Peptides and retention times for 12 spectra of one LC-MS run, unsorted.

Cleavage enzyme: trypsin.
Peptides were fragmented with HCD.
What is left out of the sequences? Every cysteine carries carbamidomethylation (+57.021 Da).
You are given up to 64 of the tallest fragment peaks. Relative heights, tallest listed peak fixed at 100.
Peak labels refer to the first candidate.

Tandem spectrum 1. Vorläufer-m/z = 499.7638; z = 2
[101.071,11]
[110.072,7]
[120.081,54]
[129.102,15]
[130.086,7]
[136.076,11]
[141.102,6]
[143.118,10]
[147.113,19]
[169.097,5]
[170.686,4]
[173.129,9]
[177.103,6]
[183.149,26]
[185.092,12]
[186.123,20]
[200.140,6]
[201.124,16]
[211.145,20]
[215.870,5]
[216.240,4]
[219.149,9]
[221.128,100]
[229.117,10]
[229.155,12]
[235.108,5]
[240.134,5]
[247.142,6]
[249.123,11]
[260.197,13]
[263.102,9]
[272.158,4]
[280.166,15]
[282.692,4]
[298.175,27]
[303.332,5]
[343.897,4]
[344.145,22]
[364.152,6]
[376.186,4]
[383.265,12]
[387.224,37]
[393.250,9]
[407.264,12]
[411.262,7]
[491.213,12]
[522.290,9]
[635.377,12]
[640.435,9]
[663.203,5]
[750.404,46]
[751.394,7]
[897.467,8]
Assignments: a2 at 221.128, imm. F at 120.081, y6 at 750.404, internal-DLD at 344.145, y1 at 147.113, internal-DL-CO at 201.124, y1-H2O at 129.102, y2 at 260.197, internal-FDLD at 491.213, y3 at 407.264, y5 at 635.377, b2 at 249.123, internal-DL at 229.117, y4 at 522.290, internal-FD at 263.102, y7 at 897.467, y1-NH3 at 130.086, b3 at 364.152, internal-FD-CO at 235.108, internal-FDL at 376.186
Proposed peptides:
#1 TFDLDFLK - 99%
Elution time: 112.5 minutes

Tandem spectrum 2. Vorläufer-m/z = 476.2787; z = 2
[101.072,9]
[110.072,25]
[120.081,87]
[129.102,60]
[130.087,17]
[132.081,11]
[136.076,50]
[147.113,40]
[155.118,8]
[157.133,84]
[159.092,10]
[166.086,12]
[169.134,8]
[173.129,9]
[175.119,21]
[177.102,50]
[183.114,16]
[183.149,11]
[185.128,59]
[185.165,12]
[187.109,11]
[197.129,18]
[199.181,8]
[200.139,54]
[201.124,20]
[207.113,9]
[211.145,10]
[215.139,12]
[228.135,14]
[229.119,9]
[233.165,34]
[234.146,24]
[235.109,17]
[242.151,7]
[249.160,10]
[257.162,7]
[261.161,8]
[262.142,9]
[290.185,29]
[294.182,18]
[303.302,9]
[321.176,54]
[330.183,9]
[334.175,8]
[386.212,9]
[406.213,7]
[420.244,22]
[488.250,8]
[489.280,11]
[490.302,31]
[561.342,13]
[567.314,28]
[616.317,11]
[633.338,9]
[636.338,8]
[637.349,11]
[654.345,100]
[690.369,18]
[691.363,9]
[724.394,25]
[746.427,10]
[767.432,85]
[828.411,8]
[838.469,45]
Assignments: y6 at 654.345, imm. F at 120.081, y7 at 767.432, a2 at 157.133, y1-H2O at 129.102, b2 at 185.128, y3 at 321.176, y8 at 838.469, y1 at 147.113, y5 at 567.314, y2 at 234.146, y4 at 420.244, internal-IS at 201.124, y1-NH3 at 130.087, internal-SF at 235.109, internal-IS-H2O at 183.114, internal-VS at 187.109, internal-SF-CO at 207.113, internal-IS-CO at 173.129, internal-SFV at 334.175, y6-H2O at 636.338
Proposed peptides:
#1 LAISFVSSK - 99%
Elution time: 78.5 minutes

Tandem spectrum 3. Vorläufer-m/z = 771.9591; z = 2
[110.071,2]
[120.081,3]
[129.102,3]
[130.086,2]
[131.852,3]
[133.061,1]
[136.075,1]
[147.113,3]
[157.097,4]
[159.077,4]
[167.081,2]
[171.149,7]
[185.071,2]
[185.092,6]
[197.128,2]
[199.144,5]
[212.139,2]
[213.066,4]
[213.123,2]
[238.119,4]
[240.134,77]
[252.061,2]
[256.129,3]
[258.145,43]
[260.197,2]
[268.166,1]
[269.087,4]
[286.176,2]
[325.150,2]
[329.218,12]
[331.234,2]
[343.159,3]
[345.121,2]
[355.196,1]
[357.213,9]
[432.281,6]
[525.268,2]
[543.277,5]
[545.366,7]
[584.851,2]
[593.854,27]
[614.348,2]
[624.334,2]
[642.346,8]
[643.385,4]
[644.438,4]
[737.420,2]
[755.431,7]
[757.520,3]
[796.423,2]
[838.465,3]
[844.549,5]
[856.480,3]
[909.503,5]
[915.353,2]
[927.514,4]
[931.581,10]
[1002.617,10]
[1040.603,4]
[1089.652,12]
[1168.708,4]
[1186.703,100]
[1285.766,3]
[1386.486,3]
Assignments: y12 at 1186.703, b3-H2O at 240.134, b3 at 258.145, y12^2+ at 593.854, y11 at 1089.652, a4 at 329.218, y9 at 931.581, y10 at 1002.617, b4 at 357.213, internal-VV-CO at 171.149, y5 at 545.366, y4 at 432.281, internal-PS at 185.092, internal-VV at 199.144, internal-PSASSL at 543.277, y8 at 844.549, y13^2+ at 643.385, b2 at 159.077, internal-PS-CO at 157.097, internal-PSA-H2O at 238.119, y6 at 644.438, internal-PSAS at 343.159, y13 at 1285.766, internal-PSA at 256.129, y7 at 757.520, y1-H2O at 129.102, y1 at 147.113, internal-SVV at 286.176, internal-VP at 197.128, y1-NH3 at 130.086, y12-H2O^2+ at 584.851, y3 at 331.234, y2 at 260.197, internal-PS-H2O at 167.081, internal-VPSA at 355.196, internal-SVV-H2O at 268.166
Proposed peptides:
#1 ASVVPSASSLVITALK - 99%
Elution time: 109.7 minutes

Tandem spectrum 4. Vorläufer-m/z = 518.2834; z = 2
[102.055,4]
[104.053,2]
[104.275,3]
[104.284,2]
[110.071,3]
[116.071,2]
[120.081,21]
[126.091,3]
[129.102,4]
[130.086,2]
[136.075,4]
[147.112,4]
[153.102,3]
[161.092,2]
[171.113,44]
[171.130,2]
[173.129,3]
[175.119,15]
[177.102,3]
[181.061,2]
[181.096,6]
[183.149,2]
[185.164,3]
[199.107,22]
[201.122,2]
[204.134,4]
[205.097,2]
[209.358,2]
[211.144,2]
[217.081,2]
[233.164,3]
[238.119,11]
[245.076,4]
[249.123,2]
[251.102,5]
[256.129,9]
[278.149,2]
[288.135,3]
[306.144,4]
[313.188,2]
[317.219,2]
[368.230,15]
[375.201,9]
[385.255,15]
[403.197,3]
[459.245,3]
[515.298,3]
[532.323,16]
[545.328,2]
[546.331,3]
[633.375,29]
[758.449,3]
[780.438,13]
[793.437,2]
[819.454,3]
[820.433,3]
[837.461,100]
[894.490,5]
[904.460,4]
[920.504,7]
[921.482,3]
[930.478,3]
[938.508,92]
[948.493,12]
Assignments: y7 at 837.461, y8 at 938.508, a2 at 171.113, y5 at 633.375, b2 at 199.107, imm. F at 120.081, y4 at 532.323, y1 at 175.119, y3-NH3 at 368.230, y3 at 385.255, y6 at 780.438, b3-H2O at 238.119, a4 at 375.201, b3 at 256.129, y8-H2O at 920.504, b2-H2O at 181.096, internal-TGF at 306.144, y7-H2O at 819.454, y4-NH3 at 515.298, y8-NH3 at 921.482, y7-NH3 at 820.433, internal-GF-CO at 177.102, internal-TGF-H2O at 288.135, b4 at 403.197, internal-PI-CO at 183.149, internal-PI at 211.144, internal-GF at 205.097, internal-FT at 249.123
Proposed peptides:
#1 PTGFTFPIR - 99%
Elution time: 100.7 minutes

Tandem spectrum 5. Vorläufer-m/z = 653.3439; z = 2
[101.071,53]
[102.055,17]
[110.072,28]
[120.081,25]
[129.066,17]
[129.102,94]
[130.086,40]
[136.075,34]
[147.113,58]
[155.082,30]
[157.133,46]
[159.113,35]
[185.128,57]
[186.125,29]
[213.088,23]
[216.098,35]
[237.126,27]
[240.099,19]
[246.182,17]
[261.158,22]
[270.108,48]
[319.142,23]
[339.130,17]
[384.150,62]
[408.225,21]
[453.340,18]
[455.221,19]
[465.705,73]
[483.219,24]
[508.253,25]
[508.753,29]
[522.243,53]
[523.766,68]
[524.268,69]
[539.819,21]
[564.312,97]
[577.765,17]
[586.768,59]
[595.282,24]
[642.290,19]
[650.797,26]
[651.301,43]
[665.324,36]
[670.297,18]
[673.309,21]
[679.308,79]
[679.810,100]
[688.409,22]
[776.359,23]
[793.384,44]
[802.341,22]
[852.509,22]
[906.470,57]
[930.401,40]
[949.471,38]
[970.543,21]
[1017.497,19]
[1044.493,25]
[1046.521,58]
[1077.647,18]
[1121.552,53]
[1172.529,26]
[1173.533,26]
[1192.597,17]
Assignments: y1-H2O at 129.102, y1 at 147.113, y7 at 906.470, b2 at 185.128, imm. Q at 101.071, y9 at 1121.552, a2 at 157.133, y6 at 793.384, y1-NH3 at 130.086, y5 at 665.324, imm. F at 120.081, y6-NH3 at 776.359, y2 at 261.158, y3 at 408.225, y8-NH3 at 1017.497, imm. E at 102.055, y10 at 1192.597
Proposed peptides:
#1 IASQLQEQFNK - 99%
Elution time: 60.7 minutes

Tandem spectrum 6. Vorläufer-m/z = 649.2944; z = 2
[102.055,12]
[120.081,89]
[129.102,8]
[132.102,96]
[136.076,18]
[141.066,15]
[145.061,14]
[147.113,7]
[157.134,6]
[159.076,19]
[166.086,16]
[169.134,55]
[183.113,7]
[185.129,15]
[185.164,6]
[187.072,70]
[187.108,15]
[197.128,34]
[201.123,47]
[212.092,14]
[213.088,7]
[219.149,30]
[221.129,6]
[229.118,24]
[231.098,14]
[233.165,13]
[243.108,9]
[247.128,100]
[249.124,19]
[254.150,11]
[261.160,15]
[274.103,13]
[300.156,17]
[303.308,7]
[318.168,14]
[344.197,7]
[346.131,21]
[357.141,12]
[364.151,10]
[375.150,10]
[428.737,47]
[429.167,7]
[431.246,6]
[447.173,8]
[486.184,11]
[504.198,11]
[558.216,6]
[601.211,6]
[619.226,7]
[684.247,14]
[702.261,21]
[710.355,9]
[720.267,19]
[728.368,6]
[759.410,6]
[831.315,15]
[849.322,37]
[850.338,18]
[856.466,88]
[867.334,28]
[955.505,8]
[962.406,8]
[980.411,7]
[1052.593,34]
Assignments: y2 at 247.128, y1 at 132.102, imm. F at 120.081, internal-GE at 187.072, b8-H2O at 849.322, b8 at 867.334, y2-H2O at 229.118, b7-H2O at 702.261, internal-GE-CO at 159.076, internal-TF at 249.124, b7 at 720.267, y3-H2O at 300.156, internal-IA at 185.129, internal-FI at 261.160, b2 at 145.061, internal-ET at 231.098, y3 at 318.168, b3 at 274.103, internal-FI-CO at 233.165, b4-H2O at 357.141, imm. E at 102.055, b5-H2O at 486.184, b5 at 504.198, b4 at 375.150, internal-DTF at 364.151, internal-TEDT at 447.173, b9-H2O at 962.406, b9 at 980.411, internal-ET-H2O at 213.088, b6 at 619.226, b6-H2O at 601.211, internal-IA-CO at 157.134, internal-TF-CO at 221.129, y4 at 431.246
Proposed peptides:
#1 SGETEDTFIADL - 99%
Elution time: 118.0 minutes

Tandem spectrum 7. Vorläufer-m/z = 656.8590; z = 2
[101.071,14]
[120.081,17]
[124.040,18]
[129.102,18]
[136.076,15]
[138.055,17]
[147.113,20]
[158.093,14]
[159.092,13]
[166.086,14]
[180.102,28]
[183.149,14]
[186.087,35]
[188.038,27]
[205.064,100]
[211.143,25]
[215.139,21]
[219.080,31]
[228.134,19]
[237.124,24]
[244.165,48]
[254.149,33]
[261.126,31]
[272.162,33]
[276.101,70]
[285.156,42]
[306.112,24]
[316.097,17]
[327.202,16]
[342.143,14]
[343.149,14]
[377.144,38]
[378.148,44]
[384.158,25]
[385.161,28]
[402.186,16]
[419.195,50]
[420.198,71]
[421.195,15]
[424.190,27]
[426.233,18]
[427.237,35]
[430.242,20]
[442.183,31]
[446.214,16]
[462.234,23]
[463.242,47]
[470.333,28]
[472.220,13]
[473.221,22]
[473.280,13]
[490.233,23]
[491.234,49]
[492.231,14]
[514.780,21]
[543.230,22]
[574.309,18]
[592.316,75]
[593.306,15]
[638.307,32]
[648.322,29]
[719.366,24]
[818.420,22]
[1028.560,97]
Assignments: y10 at 1028.560, b3 at 285.156, b2 at 186.087, y6 at 648.322, y7 at 719.366, y8 at 818.420, y10^2+ at 514.780, y1 at 147.113, y1-H2O at 129.102, a2 at 158.093
Proposed peptides:
#1 NAVPLVAPTSSEK - 99%
Elution time: 62.9 minutes

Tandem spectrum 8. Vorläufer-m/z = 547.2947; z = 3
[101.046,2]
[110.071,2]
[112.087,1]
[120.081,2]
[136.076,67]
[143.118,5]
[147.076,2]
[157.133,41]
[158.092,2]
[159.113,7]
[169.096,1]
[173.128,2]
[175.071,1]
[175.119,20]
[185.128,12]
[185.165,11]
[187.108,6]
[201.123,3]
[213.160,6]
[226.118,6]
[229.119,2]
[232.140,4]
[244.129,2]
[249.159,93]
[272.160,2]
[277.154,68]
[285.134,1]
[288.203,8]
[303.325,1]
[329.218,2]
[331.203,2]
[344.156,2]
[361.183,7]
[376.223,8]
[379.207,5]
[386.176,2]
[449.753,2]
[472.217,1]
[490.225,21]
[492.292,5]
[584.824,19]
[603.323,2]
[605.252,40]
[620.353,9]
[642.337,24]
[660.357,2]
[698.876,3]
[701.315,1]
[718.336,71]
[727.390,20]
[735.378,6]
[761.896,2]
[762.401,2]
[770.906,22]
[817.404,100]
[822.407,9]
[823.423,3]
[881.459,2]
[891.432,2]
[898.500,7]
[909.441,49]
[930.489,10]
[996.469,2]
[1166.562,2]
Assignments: y12^2+ at 642.337, y15^2+ at 770.906, y1 at 175.119, y14^2+ at 727.390, y11^2+ at 584.824, b9-NH3 at 822.407, y2 at 288.203, a2 at 159.113, y8 at 898.500, b2 at 187.108, b3-H2O at 226.118, y13^2+ at 698.876, y1-NH3 at 158.092, y8^2+ at 449.753, b3 at 244.129, y15-H2O^2+ iso1 at 762.401, y15-H2O^2+ at 761.896, b13-H2O^2+ at 603.323, b2-H2O at 169.096, imm. R-NH3 at 112.087
Proposed peptides:
#1 VSGIDGGRPPSLSELR - 99%
Elution time: 72.9 minutes

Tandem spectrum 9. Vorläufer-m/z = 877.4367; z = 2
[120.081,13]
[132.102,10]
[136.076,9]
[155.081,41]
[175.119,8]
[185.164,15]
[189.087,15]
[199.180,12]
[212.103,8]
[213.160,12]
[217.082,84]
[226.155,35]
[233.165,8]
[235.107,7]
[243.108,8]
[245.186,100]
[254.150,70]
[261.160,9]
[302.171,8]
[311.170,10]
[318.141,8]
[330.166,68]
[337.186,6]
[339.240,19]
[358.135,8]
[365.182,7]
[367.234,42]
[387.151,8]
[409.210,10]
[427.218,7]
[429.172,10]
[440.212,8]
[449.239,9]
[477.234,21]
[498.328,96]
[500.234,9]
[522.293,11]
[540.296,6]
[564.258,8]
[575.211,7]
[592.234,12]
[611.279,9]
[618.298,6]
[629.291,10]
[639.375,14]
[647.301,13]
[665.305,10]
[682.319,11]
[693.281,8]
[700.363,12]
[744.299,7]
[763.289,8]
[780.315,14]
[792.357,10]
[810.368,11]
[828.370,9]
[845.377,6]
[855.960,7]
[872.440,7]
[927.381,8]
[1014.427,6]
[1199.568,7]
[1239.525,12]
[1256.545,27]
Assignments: y2 at 245.186, y5 at 498.328, b2 at 217.082, internal-PGV at 254.150, b3 at 330.166, internal-PGVL at 367.234, internal-PG at 155.081, b11 at 1256.545, b4 at 477.234, a2 at 189.087, internal-VL-CO at 185.164, b6-H2O at 647.301, imm. F at 120.081, b11-NH3 at 1239.525, internal-VL at 213.160, b7-H2O at 810.368, internal-ADNQ at 429.172, y1 at 132.102, a4 at 449.239, imm. Y at 136.076, b7 at 828.370, internal-IF at 261.160, internal-DNQ at 358.135, internal-IF-CO at 233.165, a3 at 302.171, internal-NQ at 243.108, internal-FS at 235.107
Proposed peptides:
#1 SEIFSTYADNQPGVLI - 99%
Elution time: 129.1 minutes

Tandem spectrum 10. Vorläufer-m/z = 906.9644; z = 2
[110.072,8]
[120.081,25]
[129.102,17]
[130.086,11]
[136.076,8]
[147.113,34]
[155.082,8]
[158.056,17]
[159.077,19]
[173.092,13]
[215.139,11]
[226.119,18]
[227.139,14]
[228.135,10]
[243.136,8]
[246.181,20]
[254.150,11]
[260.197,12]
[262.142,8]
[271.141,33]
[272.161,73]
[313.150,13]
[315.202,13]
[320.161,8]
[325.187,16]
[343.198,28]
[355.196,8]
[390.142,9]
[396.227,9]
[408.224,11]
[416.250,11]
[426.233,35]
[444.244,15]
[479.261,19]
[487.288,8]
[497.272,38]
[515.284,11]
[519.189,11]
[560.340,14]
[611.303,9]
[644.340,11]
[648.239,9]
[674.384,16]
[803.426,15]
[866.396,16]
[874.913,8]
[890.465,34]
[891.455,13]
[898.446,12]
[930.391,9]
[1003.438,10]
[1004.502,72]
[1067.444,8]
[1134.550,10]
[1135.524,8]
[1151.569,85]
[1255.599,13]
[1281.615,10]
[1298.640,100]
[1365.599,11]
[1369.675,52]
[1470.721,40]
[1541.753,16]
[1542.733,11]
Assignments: y11 at 1298.640, y10 at 1151.569, b3 at 272.161, y9 at 1004.502, y12 at 1369.675, y13 at 1470.721, b6-H2O at 497.272, b5-H2O at 426.233, y8 at 890.465, y1 at 147.113, b4 at 343.198, imm. F at 120.081, y2 at 246.181, b2 at 159.077, y1-H2O at 129.102, y14 at 1541.753, b4-H2O at 325.187, y6 at 674.384, b5 at 444.244, y7 at 803.426, y5 at 560.340, internal-AT at 173.092, a4 at 315.202, precursor-NH3^2+ at 898.446, a5 at 416.250, b3-H2O at 254.150, b6 at 515.284, b7-H2O at 644.340, y1-NH3 at 130.086, y10-NH3 at 1134.550, y11-NH3 at 1281.615, internal-NI at 228.135, a6 at 487.288, internal-AT-H2O at 155.082, internal-TAF at 320.161
Proposed peptides:
#1 TGLATAFFNSENSNIVK - 99%
Elution time: 101.3 minutes

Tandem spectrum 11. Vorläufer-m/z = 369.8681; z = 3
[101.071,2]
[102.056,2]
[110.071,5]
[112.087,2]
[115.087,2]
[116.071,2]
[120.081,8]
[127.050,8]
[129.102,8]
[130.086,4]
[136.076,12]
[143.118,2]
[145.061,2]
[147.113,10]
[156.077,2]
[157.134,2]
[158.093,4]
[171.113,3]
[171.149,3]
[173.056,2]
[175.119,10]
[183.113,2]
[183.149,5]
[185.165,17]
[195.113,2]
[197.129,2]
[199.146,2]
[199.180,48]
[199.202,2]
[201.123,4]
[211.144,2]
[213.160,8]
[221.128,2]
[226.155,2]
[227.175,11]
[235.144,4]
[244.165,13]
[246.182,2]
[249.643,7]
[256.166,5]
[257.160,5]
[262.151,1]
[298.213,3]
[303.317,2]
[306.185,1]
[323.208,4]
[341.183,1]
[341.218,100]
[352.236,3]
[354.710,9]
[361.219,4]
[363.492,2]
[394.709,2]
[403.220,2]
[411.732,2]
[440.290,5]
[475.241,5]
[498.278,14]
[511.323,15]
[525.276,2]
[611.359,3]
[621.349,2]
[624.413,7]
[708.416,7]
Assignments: y4 at 498.278, y1 at 175.119, y6^2+ at 354.710, y4^2+ at 249.643, y6 at 708.416, imm. H at 110.071, y1-NH3 at 158.093, y3 at 361.219, y5 at 611.359, b2 at 173.056, y7^2+ at 411.732, a2 at 145.061, imm. R-NH3 at 112.087, y7-NH3^2+ at 403.220, y2 at 262.151, y5^2+ at 306.185
Proposed peptides:
#1 GDLNPIHVSR - 99%
Elution time: 52.4 minutes

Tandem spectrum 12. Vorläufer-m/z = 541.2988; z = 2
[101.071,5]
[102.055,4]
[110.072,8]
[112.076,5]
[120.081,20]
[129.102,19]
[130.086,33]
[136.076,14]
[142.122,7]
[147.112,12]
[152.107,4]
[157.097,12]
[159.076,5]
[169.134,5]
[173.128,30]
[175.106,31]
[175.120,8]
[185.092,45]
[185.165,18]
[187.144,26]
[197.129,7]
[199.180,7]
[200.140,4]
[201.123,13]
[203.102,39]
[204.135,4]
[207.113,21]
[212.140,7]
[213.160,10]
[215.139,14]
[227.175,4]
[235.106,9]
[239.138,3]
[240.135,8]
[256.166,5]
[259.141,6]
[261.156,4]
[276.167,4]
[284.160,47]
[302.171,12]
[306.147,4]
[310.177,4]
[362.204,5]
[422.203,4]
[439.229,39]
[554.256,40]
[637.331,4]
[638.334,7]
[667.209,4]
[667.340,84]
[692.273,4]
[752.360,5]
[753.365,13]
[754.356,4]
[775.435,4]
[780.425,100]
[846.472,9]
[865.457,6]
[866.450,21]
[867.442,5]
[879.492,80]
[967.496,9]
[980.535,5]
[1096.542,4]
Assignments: y6 at 780.425, y5 at 667.340, y7 at 879.492, b3-H2O at 284.160, b2-H2O at 185.092, y4 at 554.256, b2 at 203.102, y3 at 439.229, a2 at 175.106, internal-TV-CO at 173.128, internal-VL-CO at 185.165, imm. Y at 136.076, internal-TV at 201.123, b3 at 302.171, internal-VL at 213.160, y1 at 175.120, internal-LL-CO at 199.180, y2-NH3 at 259.141, y8 at 980.535, internal-LL at 227.175, y3-NH3 at 422.203, y2 at 276.167
Proposed peptides:
#1 TTVLLDYTR - 99%
Elution time: 76.2 minutes